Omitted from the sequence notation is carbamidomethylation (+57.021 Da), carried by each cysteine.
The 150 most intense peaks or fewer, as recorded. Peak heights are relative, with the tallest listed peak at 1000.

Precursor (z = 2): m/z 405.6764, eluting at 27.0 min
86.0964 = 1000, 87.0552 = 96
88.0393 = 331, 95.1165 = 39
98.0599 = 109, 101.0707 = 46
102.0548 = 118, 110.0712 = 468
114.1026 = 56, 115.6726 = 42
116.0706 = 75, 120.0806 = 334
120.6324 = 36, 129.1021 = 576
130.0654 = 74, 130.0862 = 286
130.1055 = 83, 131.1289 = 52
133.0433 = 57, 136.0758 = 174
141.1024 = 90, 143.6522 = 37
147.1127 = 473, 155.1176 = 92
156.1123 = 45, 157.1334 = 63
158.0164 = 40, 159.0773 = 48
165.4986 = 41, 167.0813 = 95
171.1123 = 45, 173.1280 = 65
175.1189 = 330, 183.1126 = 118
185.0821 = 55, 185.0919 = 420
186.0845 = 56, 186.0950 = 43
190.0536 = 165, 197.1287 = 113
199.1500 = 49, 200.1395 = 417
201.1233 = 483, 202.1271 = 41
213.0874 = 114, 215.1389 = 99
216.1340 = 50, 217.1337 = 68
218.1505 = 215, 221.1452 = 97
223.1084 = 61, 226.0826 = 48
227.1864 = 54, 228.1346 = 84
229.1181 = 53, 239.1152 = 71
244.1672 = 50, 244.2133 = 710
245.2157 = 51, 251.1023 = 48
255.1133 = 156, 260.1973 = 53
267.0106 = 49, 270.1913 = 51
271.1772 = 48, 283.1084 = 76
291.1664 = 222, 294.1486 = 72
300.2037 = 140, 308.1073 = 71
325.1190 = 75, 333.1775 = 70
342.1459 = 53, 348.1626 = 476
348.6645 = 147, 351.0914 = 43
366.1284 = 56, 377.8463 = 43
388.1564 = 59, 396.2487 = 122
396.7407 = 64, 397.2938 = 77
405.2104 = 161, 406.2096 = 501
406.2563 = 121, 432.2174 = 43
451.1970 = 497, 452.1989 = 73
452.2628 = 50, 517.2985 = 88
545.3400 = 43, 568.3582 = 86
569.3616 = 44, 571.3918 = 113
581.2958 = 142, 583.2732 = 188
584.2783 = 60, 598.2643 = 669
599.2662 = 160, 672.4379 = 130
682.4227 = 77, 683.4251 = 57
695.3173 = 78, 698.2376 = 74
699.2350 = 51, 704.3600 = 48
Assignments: 598.26 y5; 129.10 y1-H2O; 451.20 y4; 348.16 y6^2+; 147.11 y1; 185.09 a2; 120.08 imm(F); 88.04 a1; 130.09 y1-NH3; 291.17 y3; 599.27 y5 isotope; 348.66 y6^2+ isotope; 213.09 b2; 130.11 y1-H2O isotope; 695.32 y6; 452.20 y4 isotope; 133.04 imm(C(cam)); 342.15 b3-H2O; 216.13 y2-H2O; 186.10 a2 isotope
Call: DPFCGSK
How sure: 0.98
Precursor error: +0.6 ppm
Bond coverage: 5 of 6
Organism: Entamoeba histolytica
Observed mass: 809.338 Da
Order not shown by the fragments: G5-S6

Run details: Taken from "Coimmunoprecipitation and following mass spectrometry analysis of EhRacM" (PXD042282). This sample is of Entamoeba histolytica HM-1:IMSS origin. The sample: strain: HM-1:IMSS; material: trophozoites; genotype: HA-EhRacM overexpression; treatment: DSP crosslinking; medium: BIS medium; extract: anti-HA co-immunoprecipitation eluate. Proteolysis was carried out with trypsin. Data acquired on Orbitrap Fusion Lumos.